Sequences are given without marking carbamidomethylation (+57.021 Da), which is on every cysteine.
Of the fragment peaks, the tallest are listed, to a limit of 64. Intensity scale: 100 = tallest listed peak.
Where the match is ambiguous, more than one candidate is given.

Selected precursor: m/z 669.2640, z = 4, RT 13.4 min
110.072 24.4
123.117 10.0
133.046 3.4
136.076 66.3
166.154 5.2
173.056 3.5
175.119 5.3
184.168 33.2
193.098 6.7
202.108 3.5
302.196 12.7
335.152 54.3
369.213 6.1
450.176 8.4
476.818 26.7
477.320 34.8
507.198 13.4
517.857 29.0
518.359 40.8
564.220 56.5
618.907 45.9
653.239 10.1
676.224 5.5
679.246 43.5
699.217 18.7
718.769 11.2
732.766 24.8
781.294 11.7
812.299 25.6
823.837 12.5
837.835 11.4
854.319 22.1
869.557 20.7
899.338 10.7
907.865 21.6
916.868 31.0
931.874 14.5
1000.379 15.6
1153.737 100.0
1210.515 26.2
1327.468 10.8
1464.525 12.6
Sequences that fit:
1. IGNDHCDPECEHPLTGYDGGDCR, secure, 99%
Formula: C106H156N34O42S3; Mass error: -0.4 ppm; Intensity explained: 56%; Bond coverage: 14 of 22; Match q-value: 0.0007; Protein: Pappalysin-2 (PAPPA2, Q9BXP8); Protein's organism: Homo sapiens
Ions assigned:
110.072 24.4 "imm H"
123.117 10.0 "unknown"
133.046 3.4 "unknown"
136.076 66.3 "imm Y"
166.154 5.2 "unknown"
173.056 3.5 "int(DG)"
175.119 5.3 "y1"
184.168 33.2 "unknown"
193.098 6.7 "unknown"
202.108 3.5 "unknown"
302.196 12.7 "unknown"
335.152 54.3 "y2"
369.213 6.1 "int(PLTG)"
450.176 8.4 "y3"
476.818 26.7 "unknown"
477.320 34.8 "unknown"
507.198 13.4 "y4"
517.857 29.0 "unknown"
518.359 40.8 "unknown"
564.220 56.5 "y5"
618.907 45.9 "unknown"
653.239 10.1 "int(PECEH)"
676.224 5.5 "unknown"
679.246 43.5 "y6"
699.217 18.7 "unknown"
718.769 11.2 "unknown"
732.766 24.8 "b12 2+"
781.294 11.7 "b13 2+"
812.299 25.6 "b7"
823.837 12.5 "unknown"
837.835 11.4 "b14 2+"
854.319 22.1 "y22 3+"
869.557 20.7 "unknown"
899.338 10.7 "y8"
907.865 21.6 "b16-H2O 2+"
916.868 31.0 "b16 2+"
931.874 14.5 "y16 2+"
1000.379 15.6 "y9"
1153.737 100.0 "unknown"
1210.515 26.2 "y11"
1327.468 10.8 "b11"
1464.525 12.6 "b12"

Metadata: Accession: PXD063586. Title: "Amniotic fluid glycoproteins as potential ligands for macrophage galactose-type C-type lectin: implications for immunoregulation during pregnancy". The sample analysed here came from Homo sapiens. Recorded for this sample: material: amniotic fluid. The enzyme used for digestion was trypsin. Run on Orbitrap Exploris 480.